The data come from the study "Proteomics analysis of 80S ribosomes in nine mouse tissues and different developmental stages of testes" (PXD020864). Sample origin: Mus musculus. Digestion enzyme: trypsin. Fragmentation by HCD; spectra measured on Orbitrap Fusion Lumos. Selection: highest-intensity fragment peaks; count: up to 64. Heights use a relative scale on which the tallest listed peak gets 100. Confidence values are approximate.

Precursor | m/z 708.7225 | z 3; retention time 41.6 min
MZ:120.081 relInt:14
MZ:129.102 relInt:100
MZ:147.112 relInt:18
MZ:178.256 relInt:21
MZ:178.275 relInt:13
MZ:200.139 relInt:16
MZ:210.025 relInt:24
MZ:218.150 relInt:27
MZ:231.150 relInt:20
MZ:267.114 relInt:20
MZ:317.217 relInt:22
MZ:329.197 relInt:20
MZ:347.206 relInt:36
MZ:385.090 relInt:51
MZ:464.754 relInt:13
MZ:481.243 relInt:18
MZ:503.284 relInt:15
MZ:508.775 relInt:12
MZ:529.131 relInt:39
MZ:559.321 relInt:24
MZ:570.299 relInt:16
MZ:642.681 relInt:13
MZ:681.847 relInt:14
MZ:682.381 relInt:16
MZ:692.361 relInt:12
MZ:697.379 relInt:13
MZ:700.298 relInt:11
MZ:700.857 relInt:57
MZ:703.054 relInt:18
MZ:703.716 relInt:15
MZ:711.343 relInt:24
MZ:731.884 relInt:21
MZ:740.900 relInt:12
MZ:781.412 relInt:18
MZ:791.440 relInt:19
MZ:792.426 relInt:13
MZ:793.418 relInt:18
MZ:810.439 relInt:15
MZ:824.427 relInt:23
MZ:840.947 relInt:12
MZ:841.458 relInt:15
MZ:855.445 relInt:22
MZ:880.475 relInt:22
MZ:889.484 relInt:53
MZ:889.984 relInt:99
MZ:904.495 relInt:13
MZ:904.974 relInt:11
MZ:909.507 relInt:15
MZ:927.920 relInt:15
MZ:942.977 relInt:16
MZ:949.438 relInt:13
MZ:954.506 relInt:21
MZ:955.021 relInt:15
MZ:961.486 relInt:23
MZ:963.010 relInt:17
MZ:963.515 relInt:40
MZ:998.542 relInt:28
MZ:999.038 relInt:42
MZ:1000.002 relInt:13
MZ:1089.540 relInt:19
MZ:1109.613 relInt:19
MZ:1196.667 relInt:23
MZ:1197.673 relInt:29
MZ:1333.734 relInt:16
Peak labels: 147.11: y1, 218.15: y2, 317.22: y3, 682.38: y6, 810.44: y7, 909.51: y8, 1109.61: y10, 1196.67: y11, 1333.73: y12, 740.90: y13++, 840.95: y15++, 889.48: y16++, 963.01: y17++, 998.54: y18++, 200.14: b2, 347.21: b3, 791.44: b7, 464.75: b8++, 904.50: b16++, 129.10: y1-H2O, 792.43: y7-H2O, 793.42: y7-NH3, 503.28: y9-NH3++, 731.88: y13-H2O++, 880.48: y16-H2O++, 954.51: y17-NH3++, 329.20: b3-H2O, 781.41: b14-H2O++, 703.05: precursor-NH3+++, 120.08: imm(F), 889.98: y16++ M+1, 999.04: y18++ M+1, 1197.67: y11 M+1
Proposed peptide: KAFPTVFHSSLVQHEVVAK
Certainty: 99%
Calculated mass: 2123.1528 Da
Protein: N-fatty-acyl-amino acid synthase/hydrolase PM20D1 (Pm20d1, Q8C165)
Residues: 85-103
Precursor neutral mass: 2123.146 Da
Order taken from the database: T5-V6, S10-L11, H14-V16